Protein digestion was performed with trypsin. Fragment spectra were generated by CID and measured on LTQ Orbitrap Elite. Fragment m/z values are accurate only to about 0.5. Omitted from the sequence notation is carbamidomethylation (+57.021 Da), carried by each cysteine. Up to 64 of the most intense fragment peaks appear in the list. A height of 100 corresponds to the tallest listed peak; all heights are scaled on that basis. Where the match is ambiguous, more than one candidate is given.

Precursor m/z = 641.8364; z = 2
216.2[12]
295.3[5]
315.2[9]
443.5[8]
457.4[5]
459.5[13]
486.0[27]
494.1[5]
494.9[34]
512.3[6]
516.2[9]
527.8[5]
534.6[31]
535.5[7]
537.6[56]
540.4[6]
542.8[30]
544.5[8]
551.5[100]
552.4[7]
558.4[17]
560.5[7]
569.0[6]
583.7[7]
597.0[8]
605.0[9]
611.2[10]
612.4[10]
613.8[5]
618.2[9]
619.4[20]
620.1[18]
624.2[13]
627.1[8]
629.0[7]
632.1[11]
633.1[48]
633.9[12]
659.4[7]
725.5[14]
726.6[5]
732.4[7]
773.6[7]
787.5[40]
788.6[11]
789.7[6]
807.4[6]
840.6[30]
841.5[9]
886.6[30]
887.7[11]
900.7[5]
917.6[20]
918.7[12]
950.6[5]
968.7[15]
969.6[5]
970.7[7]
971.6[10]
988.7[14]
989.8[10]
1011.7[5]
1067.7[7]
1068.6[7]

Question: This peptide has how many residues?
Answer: Its length is 12 residues.

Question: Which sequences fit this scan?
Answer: TNVKDSSGKALY (0.99)

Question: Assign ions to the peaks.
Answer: 216.2 -> b2, 295.3 -> y2, 315.2 -> b3, 459.5 -> b9²⁺, 494.9 -> b10²⁺, 534.6 -> y10²⁺, 540.4 -> b5-H2O, 551.5 -> y5, 552.4 -> y5 iso1, 558.4 -> b5, 633.1 -> p-H2O²⁺, 725.5 -> y7, 726.6 -> y7 iso1, 732.4 -> b7, 840.6 -> y8, 841.5 -> y8 iso1, 900.7 -> b9-NH3, 917.6 -> b9, 918.7 -> b9 iso1, 950.6 -> y9-H2O, 968.7 -> y9, 969.6 -> y9 iso1, 970.7 -> b10-H2O, 971.6 -> b10-NH3, 988.7 -> b10, 989.8 -> b10 iso1, 1067.7 -> y10

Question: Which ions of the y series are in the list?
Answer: y2, y5, y7, y8, y9 and y10.

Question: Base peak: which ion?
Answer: The ion y5 accounts for m/z 551.5: the last 5 residues (GKALY), charge 1+.

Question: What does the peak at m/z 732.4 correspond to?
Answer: At m/z 732.4 the ion is b7, which denotes the first 7 residues (TNVKDSS), charge 1+.